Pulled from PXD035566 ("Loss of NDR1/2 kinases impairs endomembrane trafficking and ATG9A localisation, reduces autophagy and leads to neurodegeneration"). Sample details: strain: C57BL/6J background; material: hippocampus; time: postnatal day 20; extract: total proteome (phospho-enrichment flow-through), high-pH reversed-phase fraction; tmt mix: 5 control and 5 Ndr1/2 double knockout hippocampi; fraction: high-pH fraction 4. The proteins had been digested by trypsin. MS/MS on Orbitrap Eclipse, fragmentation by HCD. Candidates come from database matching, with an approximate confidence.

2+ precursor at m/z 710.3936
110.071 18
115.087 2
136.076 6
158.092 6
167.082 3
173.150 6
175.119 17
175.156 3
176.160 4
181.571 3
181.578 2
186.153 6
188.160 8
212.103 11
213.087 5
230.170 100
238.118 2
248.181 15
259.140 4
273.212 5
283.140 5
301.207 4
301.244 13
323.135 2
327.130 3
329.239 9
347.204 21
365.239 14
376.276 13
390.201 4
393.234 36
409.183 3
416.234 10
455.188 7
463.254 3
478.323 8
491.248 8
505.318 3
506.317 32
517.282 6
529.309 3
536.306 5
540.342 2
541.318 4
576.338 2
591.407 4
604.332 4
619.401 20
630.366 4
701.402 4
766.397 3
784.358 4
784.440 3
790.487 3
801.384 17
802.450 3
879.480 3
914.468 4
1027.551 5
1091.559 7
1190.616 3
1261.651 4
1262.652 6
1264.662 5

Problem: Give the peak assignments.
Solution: 175.119: y1 +R, 347.204: y3 +AT, 801.384: y8, 914.468: y9 +I, 1027.551: y10 +L, 393.234: b1 +[TMT6plex]-Y, 506.317: b2 +L, 619.401: b3 +I, 158.092: y1-NH3, 259.140: y2-NH3, 784.358: y8-NH3, 365.239: a1, 478.323: a2, 591.407: a3, 283.140: PNA internal, 455.188: PNAGD internal, 136.076: Y immonium, 230.170: intact tag

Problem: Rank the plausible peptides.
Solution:
1) [TMT6plex]-YLIPNAGDATR (99%)

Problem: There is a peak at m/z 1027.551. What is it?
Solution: For m/z 1027.551, the assignment is y10: the last 10 residues (LIPNAGDATR), charge 1+.

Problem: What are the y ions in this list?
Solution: y1, y3, y8, y9 and y10.

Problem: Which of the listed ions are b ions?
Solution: b1, b2 and b3.

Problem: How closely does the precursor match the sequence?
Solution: Calculation gives m/z 710.3933, hence an error of +0.4 ppm.